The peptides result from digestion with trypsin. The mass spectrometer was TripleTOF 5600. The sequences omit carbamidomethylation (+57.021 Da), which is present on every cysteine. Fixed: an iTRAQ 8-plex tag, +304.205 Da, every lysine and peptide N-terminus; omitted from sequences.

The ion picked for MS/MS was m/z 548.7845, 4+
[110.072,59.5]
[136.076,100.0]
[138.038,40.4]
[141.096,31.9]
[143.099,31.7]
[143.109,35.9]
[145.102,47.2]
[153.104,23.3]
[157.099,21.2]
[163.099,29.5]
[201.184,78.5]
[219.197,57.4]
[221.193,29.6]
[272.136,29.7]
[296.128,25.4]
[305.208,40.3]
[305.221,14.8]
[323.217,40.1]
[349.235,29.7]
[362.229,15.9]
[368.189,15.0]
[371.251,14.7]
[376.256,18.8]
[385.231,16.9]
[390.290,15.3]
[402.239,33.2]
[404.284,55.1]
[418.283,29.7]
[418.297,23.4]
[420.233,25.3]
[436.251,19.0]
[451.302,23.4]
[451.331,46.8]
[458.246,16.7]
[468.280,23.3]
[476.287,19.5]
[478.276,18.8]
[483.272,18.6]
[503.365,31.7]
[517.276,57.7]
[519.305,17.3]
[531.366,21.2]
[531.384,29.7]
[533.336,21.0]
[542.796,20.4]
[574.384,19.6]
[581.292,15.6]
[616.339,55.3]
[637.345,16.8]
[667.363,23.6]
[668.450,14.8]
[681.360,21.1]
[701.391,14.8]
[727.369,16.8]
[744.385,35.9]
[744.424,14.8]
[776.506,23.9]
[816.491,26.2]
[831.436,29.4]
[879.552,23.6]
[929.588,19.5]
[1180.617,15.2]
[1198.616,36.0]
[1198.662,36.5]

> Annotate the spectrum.
110.072 -> imm. H, 136.076 -> imm. Y, 272.136 -> y2-17, 305.208 -> tag ion, 376.256 -> b4-18^2, 385.231 -> y3-17, 390.290 -> a1, 402.239 -> y3, 418.297 -> b1, 478.276 -> b6^2, 517.276 -> y4, 531.384 -> b2, 542.796 -> b7^2, 616.339 -> y5, 668.450 -> b3, 681.360 -> b9^2, 727.369 -> y6-17, 744.385 -> y6, 831.436 -> y7, 1180.617 -> b8-18, 1198.616 -> b8

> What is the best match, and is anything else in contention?
LLHTEGENYSQVDLNR
Est. probability: 99%

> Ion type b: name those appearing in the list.
b1, b2, b3, b6, b7, b8 and b9.

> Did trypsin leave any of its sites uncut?
Count: 0.